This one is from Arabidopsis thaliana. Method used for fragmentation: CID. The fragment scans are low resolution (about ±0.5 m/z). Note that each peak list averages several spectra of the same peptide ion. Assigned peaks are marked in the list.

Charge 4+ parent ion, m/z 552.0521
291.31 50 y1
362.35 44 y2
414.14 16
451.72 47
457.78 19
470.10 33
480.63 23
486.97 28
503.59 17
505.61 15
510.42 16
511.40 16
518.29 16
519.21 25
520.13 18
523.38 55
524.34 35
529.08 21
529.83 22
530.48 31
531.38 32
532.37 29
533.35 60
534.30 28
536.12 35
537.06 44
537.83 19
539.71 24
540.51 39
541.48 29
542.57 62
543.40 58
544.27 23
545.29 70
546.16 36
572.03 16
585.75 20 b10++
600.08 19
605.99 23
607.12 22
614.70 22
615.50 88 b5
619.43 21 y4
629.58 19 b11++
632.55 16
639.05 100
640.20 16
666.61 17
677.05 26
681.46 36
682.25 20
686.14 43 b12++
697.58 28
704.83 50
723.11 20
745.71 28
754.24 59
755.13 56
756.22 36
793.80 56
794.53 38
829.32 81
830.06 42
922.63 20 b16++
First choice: (+144.10)-RVSAGLAENQSLSEAWAK(+144.10) [0.99]
Explained intensity: 14%
Taxon: Arabidopsis thaliana
Order not fixed by the main ion series: R1-G5, L6-Q10, S13-E14, A15-W16